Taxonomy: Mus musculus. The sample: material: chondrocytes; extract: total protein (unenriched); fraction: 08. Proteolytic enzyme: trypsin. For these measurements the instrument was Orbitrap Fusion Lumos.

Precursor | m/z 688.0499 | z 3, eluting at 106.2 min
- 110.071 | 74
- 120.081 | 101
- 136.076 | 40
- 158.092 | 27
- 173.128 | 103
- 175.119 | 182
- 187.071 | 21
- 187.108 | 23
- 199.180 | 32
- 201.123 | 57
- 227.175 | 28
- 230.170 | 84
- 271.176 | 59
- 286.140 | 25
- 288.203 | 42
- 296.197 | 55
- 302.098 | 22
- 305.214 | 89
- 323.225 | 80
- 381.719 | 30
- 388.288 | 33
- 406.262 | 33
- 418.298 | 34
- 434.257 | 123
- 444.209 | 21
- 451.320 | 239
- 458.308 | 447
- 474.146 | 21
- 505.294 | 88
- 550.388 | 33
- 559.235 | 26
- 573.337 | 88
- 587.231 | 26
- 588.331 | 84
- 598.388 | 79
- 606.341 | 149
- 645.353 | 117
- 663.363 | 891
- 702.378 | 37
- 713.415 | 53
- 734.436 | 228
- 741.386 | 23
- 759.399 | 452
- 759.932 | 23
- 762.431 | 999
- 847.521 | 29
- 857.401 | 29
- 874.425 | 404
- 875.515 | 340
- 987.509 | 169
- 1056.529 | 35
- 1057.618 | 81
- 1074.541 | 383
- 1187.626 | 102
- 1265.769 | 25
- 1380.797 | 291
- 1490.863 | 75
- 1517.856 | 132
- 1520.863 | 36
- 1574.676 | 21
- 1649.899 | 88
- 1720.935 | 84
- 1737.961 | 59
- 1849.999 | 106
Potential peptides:
#1 (tmtpro)-EATGVLLSIDGEDGIIR 99%
Modifications: a TMTpro tag on the N-terminus
Molecular formula: C83[13C]7H153N21[15N]2O31
Calculated mass: 2061.1278 Da
Precursor error: +0.0 ppm
Matched intensity: 75%
Bonds covered: 15 of 16
From protein: Transcription elongation factor SPT5 (Supt5h, O55201)
Residues: 1044-1060
Neutral mass: 2061.128 Da
Peak annotations: 158.092 y1-NH3, 173.128 int(LS-CO), 175.119 y1, 187.071 int(GE), 199.180 int(LL-CO), 201.123 int(LS), 227.175 int(LL), 271.176 y2-NH3, 286.140 int(IDG), 288.203 y2, 302.098 int(DGE), 305.214 whole tag, 406.262 a1, 434.257 b1, 458.308 y4, 505.294 b2, 573.337 y5, 588.331 b3-H2O, 606.341 b3, 645.353 b4-H2O, 663.363 b4, 702.378 y6, 734.436 a5, 741.386 y7-H2O, 759.399 y7, 762.431 b5, 847.521 a6, 857.401 y8-NH3, 874.425 y8, 875.515 b6, 987.509 y9, 1056.529 y10-H2O, 1057.618 b8-H2O, 1074.541 y10, 1187.626 y11